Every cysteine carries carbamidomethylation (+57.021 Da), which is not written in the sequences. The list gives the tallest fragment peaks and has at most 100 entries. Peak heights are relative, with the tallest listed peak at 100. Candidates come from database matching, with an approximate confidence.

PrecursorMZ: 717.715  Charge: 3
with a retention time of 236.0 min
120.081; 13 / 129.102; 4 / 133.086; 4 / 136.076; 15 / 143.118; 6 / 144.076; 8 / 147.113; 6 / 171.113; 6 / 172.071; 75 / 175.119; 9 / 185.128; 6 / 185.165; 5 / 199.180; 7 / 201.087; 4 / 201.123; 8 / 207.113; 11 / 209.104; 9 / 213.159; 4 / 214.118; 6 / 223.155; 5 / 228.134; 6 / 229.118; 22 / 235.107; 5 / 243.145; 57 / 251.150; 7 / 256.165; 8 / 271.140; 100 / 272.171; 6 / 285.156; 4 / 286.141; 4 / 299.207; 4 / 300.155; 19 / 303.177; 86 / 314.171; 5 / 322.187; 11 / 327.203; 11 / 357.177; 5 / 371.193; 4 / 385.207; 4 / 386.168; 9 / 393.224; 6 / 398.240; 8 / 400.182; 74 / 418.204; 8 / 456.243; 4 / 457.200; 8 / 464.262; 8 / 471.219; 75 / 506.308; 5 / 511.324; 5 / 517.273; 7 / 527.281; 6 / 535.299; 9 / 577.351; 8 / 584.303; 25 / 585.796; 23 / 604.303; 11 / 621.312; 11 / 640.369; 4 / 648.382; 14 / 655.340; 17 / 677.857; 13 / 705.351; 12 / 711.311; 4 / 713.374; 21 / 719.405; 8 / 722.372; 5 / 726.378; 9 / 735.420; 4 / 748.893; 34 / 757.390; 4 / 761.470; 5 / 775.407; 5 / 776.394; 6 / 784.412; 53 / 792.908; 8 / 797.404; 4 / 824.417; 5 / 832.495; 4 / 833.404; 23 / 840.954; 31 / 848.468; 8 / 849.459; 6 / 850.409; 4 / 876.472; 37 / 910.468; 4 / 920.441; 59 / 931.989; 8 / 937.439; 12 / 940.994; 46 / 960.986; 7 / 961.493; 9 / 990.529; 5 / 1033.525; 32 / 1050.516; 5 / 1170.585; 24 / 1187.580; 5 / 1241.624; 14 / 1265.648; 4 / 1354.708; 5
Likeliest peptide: [Carbamyl]-GAVEALAAALAHISGATSVDQR [0.90]
Elemental formula: C90H151N29O32 | Theoretical neutral mass: 2150.1080 Da | Explained intensity: 79% | Protein match: Nucleolar RNA helicase 2 (DDX21, Q9NR30) | Residues: 606-627 | Species: Homo sapiens | Order not shown by the fragments: G1-A2
Labelled peaks:
- b3, 271.140
- y2, 303.177
- b2, 172.071
- b5, 471.219
- b4, 400.182
- y9, 920.441
- a3, 243.145
- y16++, 784.412
- y19++, 940.994
- y18++, 876.472
- y15++, 748.893
- y10, 1033.525
- y17++, 840.954
- b6, 584.303
- y11, 1170.585
- y8, 833.404
- y11++, 585.796
- internal VE, 229.118
- y14++, 713.374
- internal AVE, 300.155
- b7, 655.340
- y12, 1241.624
- y13++, 677.857
- y6, 705.351
- internal LAH, 322.187
- internal ALAA, 327.203
- y12++, 621.312
- y5, 604.303
- internal AH, 209.104
- y1, 175.119
- b8, 726.378
- y19-H2O++, 931.989
- internal IS, 201.123
- y3, 418.204
- a2, 144.076
- internal ALA, 256.165
- internal HI, 251.150
- y4, 517.273
- internal AAA, 214.118
- y7, 776.394
- internal ALAH, 393.224
- internal AV-CO, 143.118
- internal AV, 171.113
- internal AL, 185.128
- y13, 1354.708
- y16-H2O++, 775.407
- internal HI-CO, 223.155
- y20++, 990.529
- internal EAL, 314.171
- internal AVEA, 371.193
- internal EA, 201.087
- internal EALA, 385.207

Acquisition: Source species: Homo sapiens. The sample: strain: SUM159; material: cancer cells; resistance: MZ1-resistant; extract: total proteome. Proteins were proteolysed with trypsin. Fragmentation was done with HCD.